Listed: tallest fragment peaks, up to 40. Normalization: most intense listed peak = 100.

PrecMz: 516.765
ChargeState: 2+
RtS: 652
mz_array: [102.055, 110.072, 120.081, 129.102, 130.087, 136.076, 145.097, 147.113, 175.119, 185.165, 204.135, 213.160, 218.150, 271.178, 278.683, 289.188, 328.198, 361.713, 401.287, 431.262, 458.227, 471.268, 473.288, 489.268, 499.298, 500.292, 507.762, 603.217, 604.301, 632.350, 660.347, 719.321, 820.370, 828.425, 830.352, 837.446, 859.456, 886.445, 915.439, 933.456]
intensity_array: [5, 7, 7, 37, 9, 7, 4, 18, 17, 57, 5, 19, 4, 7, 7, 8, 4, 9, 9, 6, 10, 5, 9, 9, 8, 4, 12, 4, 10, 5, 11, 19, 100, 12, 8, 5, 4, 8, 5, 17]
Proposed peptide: VLTDDAEAAK (50%) / VITDDAEAAK (50%)
Observed mass: 1031.515 Da
Identified fragments (first sequence): 102.055 (imm(E)) | 129.102 (y1-H2O) | 130.087 (y1-NH3) | 147.113 (y1) | 185.165 (a2) | 213.160 (b2) | 218.150 (y2) | 271.178 (y3-H2O) | 289.188 (y3) | 458.227 (y9-H2O²⁺) | 489.268 (y5) | 507.762 (precursor-H2O²⁺) | 604.301 (y6) | 719.321 (y7) | 820.370 (y8) | 915.439 (y9-H2O) | 933.456 (y9)
Probably co-isolated: RKGELEDYKLNGK, 3+, precursor 517.28. Ions: 204.135 (y2) | 431.262 (y4) | 471.268 (b4) | 828.425 (b7) | 837.446 (y7)

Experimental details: The study covers Nitratidesulfovibrio vulgaris str. Hildenborough and Methanococcus maripaludis S2. Conditions of this sample: treatment: monoculture; material: whole cells; medium: CCMA medium, anaerobic, 37 °C; time: stationary phase. The digestion used trypsin. Which instrument and fragmentation? Orbitrap Exploris 480 and HCD.